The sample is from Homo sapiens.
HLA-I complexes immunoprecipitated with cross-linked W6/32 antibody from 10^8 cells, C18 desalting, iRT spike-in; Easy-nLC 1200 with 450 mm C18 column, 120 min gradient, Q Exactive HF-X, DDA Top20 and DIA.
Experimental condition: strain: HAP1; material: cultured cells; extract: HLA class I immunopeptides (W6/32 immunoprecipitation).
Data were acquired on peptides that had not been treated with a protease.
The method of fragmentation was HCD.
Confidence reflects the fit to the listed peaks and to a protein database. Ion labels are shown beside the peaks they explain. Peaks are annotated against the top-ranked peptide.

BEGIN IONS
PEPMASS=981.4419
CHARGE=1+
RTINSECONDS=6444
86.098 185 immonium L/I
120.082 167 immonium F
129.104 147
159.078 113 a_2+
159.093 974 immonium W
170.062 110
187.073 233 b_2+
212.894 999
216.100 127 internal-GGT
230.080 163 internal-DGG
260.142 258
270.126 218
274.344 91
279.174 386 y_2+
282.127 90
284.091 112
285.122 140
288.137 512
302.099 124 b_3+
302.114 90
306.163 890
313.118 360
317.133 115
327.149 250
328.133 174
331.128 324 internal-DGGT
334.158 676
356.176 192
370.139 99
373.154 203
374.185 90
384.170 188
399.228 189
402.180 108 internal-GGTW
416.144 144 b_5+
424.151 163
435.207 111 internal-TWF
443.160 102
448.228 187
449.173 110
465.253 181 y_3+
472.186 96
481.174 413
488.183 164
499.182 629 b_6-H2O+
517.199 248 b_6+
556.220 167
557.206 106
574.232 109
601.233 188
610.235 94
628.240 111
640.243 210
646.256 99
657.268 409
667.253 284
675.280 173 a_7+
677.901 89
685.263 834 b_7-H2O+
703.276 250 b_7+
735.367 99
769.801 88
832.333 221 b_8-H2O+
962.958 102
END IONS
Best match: GEDGGTWFL 0.99
Modifications: none | Formula: C45H60N10O15 | Calculated monoisotopic mass: 980.4240 Da | Precursor mass error: +10.9 ppm | Intensity explained: 37% | Source protein: Hydroxysteroid dehydrogenase-like protein 2 (HSDL2, Q6YN16) | Residues: 339-347 | Species: Homo sapiens | Observed mass: 980.435 Da